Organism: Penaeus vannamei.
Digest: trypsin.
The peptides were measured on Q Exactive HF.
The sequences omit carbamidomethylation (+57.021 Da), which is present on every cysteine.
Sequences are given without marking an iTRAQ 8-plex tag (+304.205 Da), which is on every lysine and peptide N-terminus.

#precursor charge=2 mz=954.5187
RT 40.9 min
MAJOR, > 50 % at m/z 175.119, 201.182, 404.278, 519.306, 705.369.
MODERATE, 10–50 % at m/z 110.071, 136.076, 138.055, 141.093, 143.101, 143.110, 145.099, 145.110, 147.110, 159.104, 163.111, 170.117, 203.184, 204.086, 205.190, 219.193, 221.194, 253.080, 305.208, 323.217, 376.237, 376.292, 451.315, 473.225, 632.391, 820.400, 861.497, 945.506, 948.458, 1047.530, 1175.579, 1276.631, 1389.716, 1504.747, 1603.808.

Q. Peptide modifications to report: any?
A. No, none.

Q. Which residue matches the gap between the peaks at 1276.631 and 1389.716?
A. The gap is 113.085, which matches leucine or isoleucine (L/I), residue mass 113.084.

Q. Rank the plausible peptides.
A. VDLTQVQDSQAMIR
Conf.: good
Lower-ranked matches: n/a

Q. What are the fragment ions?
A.
ion	m/z
y1	175.119
a1	376.292
b1	404.278
b2	519.306
b3	632.391
y6	705.369
y7	820.400
b5	861.497
precursor-H2O++	945.506
y8	948.458
y9	1047.530
y10	1175.579
y11	1276.631
y12	1389.716
y13	1504.747
b12-NH3	1603.808

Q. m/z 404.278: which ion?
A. The signal at m/z 404.278 is annotated b1: the first residue (V), charge 1+.

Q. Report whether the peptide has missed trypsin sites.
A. None present.